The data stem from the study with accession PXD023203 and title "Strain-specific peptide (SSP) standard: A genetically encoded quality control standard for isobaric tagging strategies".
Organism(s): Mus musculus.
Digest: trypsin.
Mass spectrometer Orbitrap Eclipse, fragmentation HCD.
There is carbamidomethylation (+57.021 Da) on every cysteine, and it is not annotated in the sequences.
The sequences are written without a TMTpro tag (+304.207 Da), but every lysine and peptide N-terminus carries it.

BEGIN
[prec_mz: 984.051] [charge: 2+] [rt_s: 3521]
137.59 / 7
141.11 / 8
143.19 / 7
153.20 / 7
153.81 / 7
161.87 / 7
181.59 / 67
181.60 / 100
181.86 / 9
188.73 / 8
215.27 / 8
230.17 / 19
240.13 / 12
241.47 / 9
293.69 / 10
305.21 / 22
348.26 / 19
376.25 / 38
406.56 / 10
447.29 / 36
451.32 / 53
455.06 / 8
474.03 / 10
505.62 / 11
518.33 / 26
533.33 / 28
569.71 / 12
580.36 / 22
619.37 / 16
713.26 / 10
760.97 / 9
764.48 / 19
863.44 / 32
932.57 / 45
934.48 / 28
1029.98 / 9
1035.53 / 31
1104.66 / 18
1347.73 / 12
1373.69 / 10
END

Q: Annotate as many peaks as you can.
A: int PAA 240.13 | whole tag 305.21 | a1 348.26 | b1 376.25 | b2 447.29 | y1 451.32 | b3 518.33 | y2 580.36 | b4 619.37 | y4 764.48 | b6 863.44 | y6 932.57 | b7 934.48 | b8 1035.53 | y8 1104.66

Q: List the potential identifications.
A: AAATEDATPAALEK
Reliability: near certain, 99%

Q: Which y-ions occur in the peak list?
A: y1, y2, y4, y6 and y8.

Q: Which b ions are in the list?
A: b1, b2, b3, b4, b6, b7 and b8.